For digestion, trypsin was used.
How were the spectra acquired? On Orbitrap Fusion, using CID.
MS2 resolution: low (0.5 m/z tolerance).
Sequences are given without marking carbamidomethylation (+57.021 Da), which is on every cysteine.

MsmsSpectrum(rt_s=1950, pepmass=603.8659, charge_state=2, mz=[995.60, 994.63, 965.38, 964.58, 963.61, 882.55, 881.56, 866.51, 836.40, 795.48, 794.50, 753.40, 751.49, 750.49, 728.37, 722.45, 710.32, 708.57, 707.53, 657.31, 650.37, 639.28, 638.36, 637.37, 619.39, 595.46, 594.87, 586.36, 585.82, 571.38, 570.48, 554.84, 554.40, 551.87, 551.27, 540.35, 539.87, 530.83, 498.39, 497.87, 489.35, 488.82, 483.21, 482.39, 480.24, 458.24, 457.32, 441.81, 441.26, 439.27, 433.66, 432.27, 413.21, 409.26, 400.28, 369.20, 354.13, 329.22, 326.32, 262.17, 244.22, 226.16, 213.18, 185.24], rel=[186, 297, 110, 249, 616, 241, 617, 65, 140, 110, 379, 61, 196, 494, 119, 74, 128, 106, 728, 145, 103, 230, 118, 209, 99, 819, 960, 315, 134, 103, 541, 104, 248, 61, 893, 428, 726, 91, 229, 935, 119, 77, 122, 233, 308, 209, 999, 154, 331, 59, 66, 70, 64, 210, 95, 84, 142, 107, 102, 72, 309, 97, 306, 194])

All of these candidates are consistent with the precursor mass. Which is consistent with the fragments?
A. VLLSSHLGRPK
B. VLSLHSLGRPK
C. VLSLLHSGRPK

A, peptide VLLSSHLGRPK.

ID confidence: 99%
Peak labels: 185.24 is a_2, 213.18 is b_2, 226.16 is y_2-18, 244.22 is y_2, 326.32 is b_3, 400.28 is y_3, 413.21 is b_4, 432.27 is y_8-18^2, 439.27 is y_4-18, 441.26 is y_8^2, 457.32 is y_4, 458.24 is y_4 iso1, 482.39 is b_5-18 or b_9^2, 488.82 is y_9-18^2, 497.87 is y_9^2, 530.83 is b_10^2, 554.40 is y_10^2, 570.48 is y_5, 571.38 is y_5 iso1, 594.87 is parent-18^2, 619.39 is b_6-18, 637.37 is b_6, 707.53 is y_6, 708.57 is y_6 iso1, 722.45 is a_7, 750.49 is b_7, 751.49 is b_7 iso1, 794.50 is y_7, 795.48 is y_7 iso1, 881.56 is y_8, 882.55 is y_8 iso1, 963.61 is b_9, 964.58 is b_9 iso1, 994.63 is y_9, 995.60 is y_9 iso1